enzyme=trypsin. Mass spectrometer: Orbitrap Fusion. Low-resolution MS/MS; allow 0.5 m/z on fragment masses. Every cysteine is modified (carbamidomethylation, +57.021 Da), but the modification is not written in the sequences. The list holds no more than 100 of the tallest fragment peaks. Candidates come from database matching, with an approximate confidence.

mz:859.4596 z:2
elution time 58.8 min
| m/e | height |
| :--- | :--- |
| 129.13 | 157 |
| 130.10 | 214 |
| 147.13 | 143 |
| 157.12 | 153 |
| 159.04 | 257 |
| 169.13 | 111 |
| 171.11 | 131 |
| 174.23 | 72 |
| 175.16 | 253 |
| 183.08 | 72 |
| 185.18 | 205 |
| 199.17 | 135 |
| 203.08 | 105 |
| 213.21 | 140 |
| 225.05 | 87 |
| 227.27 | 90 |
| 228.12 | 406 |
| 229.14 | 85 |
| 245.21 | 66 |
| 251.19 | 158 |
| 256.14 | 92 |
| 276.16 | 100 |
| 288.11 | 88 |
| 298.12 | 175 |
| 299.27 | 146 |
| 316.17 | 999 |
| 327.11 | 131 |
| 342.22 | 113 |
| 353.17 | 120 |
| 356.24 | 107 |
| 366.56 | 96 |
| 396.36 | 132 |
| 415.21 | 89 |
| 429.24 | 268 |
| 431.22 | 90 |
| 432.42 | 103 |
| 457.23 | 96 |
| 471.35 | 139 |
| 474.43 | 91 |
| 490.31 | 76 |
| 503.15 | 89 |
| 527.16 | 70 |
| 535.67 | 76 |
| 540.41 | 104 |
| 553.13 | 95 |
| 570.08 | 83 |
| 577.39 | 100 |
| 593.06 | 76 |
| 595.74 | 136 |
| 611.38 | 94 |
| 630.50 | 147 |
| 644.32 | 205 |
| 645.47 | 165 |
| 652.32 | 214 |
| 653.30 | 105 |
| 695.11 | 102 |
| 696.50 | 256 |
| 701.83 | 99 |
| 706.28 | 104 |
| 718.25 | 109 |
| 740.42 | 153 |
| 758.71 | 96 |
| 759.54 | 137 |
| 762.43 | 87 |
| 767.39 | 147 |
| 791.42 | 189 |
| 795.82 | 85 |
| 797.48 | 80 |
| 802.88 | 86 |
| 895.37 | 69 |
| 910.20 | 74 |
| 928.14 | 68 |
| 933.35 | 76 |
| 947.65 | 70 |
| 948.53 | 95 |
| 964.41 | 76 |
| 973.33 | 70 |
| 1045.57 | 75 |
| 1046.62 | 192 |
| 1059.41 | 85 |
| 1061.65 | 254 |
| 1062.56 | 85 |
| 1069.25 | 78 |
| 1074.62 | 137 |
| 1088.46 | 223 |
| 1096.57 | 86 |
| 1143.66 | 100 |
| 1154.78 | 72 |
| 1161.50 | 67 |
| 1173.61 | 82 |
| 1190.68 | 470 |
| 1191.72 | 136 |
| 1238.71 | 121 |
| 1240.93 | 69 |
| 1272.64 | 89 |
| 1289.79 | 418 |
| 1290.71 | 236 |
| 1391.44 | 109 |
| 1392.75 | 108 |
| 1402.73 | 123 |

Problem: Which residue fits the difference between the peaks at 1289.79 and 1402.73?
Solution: A difference of 112.94 is observed; it matches leucine or isoleucine (L/I), residue mass 113.08.

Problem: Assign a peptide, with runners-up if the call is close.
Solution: SDIIVENFRPGTLEK
Match probability: 0.99

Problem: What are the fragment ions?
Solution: y1-18 (129.13), y1-17 (130.10), y1 (147.13), a2 (175.16), b2-18 (185.18), b2 (203.08), y2 (276.16), a3 (288.11), b3-18 (298.12), b3 (316.17), b4 (429.24), y8^2 (474.43), y4 (490.31), y6 (644.32), y13^2 (758.71), y8 (947.65), a9 (1046.62), y9 (1061.65), y9 13C (1062.56), b9 (1074.62), a10 (1143.66), y10-17 (1173.61), y10 (1190.68), y10 13C (1191.72), y11 (1289.79), y11 13C (1290.71), y12 (1402.73)

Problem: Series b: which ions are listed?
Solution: b2, b3, b4 and b9.